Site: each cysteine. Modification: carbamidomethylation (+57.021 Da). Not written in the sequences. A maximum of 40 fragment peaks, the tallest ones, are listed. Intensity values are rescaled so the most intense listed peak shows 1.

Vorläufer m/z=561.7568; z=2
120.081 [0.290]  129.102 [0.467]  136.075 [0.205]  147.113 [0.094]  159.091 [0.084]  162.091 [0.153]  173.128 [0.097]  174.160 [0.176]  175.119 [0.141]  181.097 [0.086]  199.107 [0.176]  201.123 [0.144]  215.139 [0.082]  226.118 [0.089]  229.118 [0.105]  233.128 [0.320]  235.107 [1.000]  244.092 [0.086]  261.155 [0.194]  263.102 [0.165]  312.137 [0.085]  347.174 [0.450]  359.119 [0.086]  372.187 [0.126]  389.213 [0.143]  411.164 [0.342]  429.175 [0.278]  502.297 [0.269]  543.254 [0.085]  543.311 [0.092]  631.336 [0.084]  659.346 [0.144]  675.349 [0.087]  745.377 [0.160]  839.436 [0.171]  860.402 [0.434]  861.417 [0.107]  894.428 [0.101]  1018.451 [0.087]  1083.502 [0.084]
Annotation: [(147.113, "y1 +K"), (261.155, "y2 +N"), (389.213, "y3 +Q"), (502.297, "y4 +L"), (631.336, "y5 +E"), (745.377, "y6 +N"), (860.402, "y7 +D"), (263.102, "b2 +DF"), (129.102, "y1-18"), (372.187, "y3-17"), (235.107, "a2"), (359.119, "int(DNE)"), (120.081, "imm. F")]
Potential peptides:
1. DFDNELQNK	99%
Modified residues: none
Molecular formula: C47H71N13O19
Theoretical neutral mass: 1121.4989 Da
Intensity explained: 46%
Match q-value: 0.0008
From protein: MICOS complex subunit MIC60 (MIC60, Q5A044)
Protein positions: 263-271
Protein's organism: Candida albicans
Order taken from the database: D1-F2

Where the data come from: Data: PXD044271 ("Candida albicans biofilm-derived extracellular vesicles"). The origin of the sample is Candida albicans. Conditions of this sample: strain: SC5314; material: biofilm-derived extracellular vesicles; medium: RPMI 1640 with HEPES; time: 48 h biofilm growth. Proteolysis was carried out with trypsin. Instrument used: Q Exactive HF.